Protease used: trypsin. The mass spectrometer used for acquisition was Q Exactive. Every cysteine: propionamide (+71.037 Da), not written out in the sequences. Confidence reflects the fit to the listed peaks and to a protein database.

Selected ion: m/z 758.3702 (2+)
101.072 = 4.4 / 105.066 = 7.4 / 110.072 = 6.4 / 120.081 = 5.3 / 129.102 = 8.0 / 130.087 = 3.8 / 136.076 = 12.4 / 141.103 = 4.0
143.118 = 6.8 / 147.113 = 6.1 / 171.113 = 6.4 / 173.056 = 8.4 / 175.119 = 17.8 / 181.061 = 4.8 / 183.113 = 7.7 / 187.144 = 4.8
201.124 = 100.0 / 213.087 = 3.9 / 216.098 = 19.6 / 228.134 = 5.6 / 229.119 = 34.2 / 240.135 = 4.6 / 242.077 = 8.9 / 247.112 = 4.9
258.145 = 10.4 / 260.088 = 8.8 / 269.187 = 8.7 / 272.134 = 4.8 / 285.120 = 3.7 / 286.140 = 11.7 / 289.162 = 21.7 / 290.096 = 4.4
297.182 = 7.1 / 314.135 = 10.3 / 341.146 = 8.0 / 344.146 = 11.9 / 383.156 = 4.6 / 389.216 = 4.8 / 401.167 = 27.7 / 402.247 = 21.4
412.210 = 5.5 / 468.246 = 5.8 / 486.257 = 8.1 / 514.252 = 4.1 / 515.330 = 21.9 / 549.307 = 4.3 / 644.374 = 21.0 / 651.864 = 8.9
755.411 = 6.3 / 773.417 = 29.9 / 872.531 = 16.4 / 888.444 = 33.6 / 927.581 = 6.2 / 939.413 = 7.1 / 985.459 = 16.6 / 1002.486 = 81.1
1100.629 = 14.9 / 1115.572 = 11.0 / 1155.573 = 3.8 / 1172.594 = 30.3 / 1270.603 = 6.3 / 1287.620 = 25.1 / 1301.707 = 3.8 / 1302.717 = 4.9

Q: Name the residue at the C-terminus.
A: It is arginine (R).

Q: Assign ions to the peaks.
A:
ion	m/z
y1	175.119
y2	289.162
y3	402.247
y4	515.330
y5	644.374
y6	773.417
y7	888.444
y8	1002.486
y9	1115.572
y10	1172.594
y11	1287.620
b2	229.119
b3	344.146
b4	401.167
b5	514.252
y2-NH3	272.134
y6-H2O	755.411
y8-NH3	985.459
y10-NH3	1155.573
y11-NH3	1270.603
b4-H2O	383.156
a2	201.124
a5	486.257
internal GL-CO	143.118
internal GL	171.113
internal DG	173.056
internal LN	228.134
internal LDG	286.140

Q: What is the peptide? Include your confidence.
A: DLDGLNDEELLNR
Confidence in the match: 99%

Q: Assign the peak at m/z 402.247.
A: The peak at m/z 402.247 is assigned to y3, which represents the last 3 residues (LNR), charge 1+.